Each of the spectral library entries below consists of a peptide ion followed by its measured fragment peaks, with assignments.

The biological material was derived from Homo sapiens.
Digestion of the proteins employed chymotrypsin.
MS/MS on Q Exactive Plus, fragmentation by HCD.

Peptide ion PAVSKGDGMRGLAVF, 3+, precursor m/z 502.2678
103.054 / 36,
110.071 / 91,
120.081 / 999 imm F,
129.102 / 243,
132.102 / 52,
136.075 / 154,
141.102 / 240 a2,
143.118 / 52 AV-CO internal,
149.059 / 28,
159.092 / 37,
166.086 / 926 y1,
169.097 / 471 b2,
171.113 / 49 AV internal,
182.081 / 37,
183.149 / 29,
185.165 / 31,
186.124 / 37 KG internal,
187.144 / 29,
188.070 / 62,
193.096 / 46,
199.180 / 69,
205.097 / 29,
216.133 / 74 SK internal,
229.154 / 41,
265.154 / 76 y2,
268.165 / 151 b3,
302.150 / 31,
328.173 / 135 b7^2+,
337.187 / 34 b4-H2O,
355.196 / 64 b4,
404.889 / 44,
414.219 / 137,
437.912 / 32,
438.243 / 43,
487.248 / 63,
493.767 / 31,
522.781 / 41,
536.782 / 73,
558.294 / 53,
571.308 / 77,
576.303 / 29 b12-H2O^2+,
585.308 / 134 b12^2+,
606.829 / 176,
611.825 / 55 b13-H2O^2+,
619.317 / 29 y12^2+,
620.826 / 698 b13^2+,
639.364 / 28,
655.333 / 41 b7,
656.362 / 165,
657.375 / 51,
670.359 / 160 b14^2+,
685.377 / 35,
704.369 / 59 y14^2+,
758.356 / 94,
829.424 / 37,
850.460 / 140 y8,
857.428 / 66,
886.445 / 41,
973.487 / 100,
1022.505 / 54 y10,
1044.546 / 39,
1072.554 / 143,
1143.581 / 40,
1171.606 / 32
Reliability: 0.99